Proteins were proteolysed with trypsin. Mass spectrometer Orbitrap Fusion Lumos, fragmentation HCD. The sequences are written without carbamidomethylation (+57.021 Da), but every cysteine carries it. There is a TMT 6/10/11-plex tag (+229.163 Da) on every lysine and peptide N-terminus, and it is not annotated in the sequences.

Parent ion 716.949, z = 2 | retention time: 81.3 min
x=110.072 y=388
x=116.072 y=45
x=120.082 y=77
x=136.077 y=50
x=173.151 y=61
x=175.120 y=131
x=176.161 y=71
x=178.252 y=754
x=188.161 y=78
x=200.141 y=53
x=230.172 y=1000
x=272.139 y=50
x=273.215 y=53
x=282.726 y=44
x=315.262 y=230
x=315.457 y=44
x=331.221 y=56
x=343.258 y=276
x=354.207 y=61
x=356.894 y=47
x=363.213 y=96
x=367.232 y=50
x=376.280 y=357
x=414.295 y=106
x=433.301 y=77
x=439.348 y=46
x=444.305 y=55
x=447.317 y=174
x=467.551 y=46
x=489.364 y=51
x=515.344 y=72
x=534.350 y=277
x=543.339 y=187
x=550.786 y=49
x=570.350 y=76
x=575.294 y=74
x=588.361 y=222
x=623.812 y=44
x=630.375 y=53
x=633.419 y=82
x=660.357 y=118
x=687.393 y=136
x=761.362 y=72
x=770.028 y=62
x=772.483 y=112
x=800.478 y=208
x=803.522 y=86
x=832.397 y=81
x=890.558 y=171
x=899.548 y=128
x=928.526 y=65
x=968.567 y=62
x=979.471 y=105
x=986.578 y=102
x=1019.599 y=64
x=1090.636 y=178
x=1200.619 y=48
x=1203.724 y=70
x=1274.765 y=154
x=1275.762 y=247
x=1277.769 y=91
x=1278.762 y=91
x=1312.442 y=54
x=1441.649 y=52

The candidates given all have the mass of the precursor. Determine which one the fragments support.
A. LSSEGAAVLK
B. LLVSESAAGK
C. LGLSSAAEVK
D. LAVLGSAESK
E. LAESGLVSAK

LAESGLVSAK (E).

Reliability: firm
Interpreted peaks:
376.280,y1+
447.317,y2+
534.350,y3+
633.419,y4+
803.522,y6+
890.558,y7+
1019.599,y8+
1090.636,y9+
343.258,b1+
414.295,b2+
543.339,b3+
630.375,b4+
687.393,b5+
800.478,b6+
899.548,b7+
986.578,b8+
968.567,b8-H2O+
315.262,a1+
515.344,a3+
772.483,a6+
230.172,whole tag